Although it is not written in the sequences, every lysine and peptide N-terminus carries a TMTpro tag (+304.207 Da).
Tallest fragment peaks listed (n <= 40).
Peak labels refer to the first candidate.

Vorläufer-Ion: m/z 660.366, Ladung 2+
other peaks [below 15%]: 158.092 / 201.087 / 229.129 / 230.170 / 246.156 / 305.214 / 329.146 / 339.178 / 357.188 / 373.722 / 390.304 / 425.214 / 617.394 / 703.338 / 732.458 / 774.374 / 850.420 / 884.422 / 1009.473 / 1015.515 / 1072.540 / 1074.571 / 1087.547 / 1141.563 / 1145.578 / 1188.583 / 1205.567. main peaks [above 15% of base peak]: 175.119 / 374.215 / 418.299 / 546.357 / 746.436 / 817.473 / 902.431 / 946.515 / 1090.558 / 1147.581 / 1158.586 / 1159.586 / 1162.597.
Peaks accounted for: {"y1 +R": 175.119, "y2 +A": 246.156, "y3 +Q": 374.215, "y6 +EAE": 703.338, "y7 +A": 774.374, "y8 +Q": 902.431, "b1 +L": 418.299, "b2 +Q": 546.357, "b3 +A": 617.394, "b4 +E": 746.436, "b5 +A": 817.473, "b6 +E": 946.515, "b7 +Q": 1074.571, "y1-17": 158.092, "y2-17": 229.129, "y3-17": 357.188, "y8-18": 884.422, "a1": 390.304, "internal AE": 201.087, "internal QAE": 329.146, "whole tag": 305.214}
Top candidate: LQAEAEQAR
Probability: 0.99
Modified residues: only the fixed ones
Chemical formula: C49[13C]7H95N15[15N]2O19
Monoisotopic mass: 1318.7166 Da
Bonds covered: 8 of 8
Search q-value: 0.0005
Protein's organism: Mus musculus
Neutral mass: 1318.717 Da
Stretches of unproven order: none

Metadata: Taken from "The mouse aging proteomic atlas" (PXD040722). Organism of origin: Mus musculus. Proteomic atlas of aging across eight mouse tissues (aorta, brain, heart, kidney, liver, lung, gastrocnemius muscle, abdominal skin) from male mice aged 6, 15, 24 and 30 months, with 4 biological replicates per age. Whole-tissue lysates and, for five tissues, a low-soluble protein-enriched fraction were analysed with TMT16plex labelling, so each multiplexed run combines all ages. Sample details: strain: C57BL/6J; genotype: wild type; mixed in run: ages 6, 15, 24 and 30 months. Cleaved with trypsin. The mass spectrometer used for acquisition was Orbitrap Fusion Lumos.